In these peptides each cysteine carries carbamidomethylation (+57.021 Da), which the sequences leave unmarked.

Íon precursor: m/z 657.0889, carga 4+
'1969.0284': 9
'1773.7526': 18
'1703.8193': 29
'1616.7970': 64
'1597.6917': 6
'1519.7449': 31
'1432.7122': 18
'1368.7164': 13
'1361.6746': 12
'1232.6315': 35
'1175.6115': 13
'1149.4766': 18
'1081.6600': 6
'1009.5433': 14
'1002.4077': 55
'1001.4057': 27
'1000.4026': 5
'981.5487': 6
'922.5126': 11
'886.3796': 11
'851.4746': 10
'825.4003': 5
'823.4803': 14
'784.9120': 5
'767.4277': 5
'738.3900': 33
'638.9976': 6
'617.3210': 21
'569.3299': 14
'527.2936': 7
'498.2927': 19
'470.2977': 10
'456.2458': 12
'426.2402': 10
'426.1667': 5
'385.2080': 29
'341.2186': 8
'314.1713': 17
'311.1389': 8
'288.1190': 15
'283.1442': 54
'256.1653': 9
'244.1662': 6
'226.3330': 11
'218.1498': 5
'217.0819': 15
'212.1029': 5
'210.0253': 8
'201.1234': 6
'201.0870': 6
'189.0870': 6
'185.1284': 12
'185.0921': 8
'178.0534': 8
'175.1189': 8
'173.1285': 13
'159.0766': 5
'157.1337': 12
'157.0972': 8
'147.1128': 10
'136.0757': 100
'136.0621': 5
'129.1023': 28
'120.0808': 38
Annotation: y1 at 175.12, y8 at 825.40, y11 at 1175.61, y12 at 1232.63, y13 at 1361.67, y14 at 1432.71, y15 at 1519.74, y16 at 1616.80, y17 at 1703.82, b5 at 527.29, b7 at 738.39, b8 at 851.47, b8++ at 426.24, b9 at 922.51, b10 at 1009.54, a8 at 823.48, a10 at 981.55, int(SAE) at 288.12
Peptide call: AADRLPNLASPSAEGPPRPCPGAAPR [very likely, 90%]
Modifications: only the fixed ones | Theoretical neutral mass: 2624.3242 Da | Error: +0.9 ppm | Share of listed intensity explained: 32% | Protein match: Target of myb1 homolog (Chicken) (Tom1, Q5XI21) | Protein positions: 453-478 | Taxon: Rattus norvegicus | Order taken from the database: A1-L5, P6-N7, P16-R18, P19-P25

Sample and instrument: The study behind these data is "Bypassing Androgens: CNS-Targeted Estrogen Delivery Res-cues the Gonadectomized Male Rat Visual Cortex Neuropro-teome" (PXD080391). The sample under study is from Rattus norvegicus. The sample: strain: Brown Norway; material: visual cortex. Proteins were cut into peptides with trypsin. The mass spectrometer was Orbitrap Exploris 480.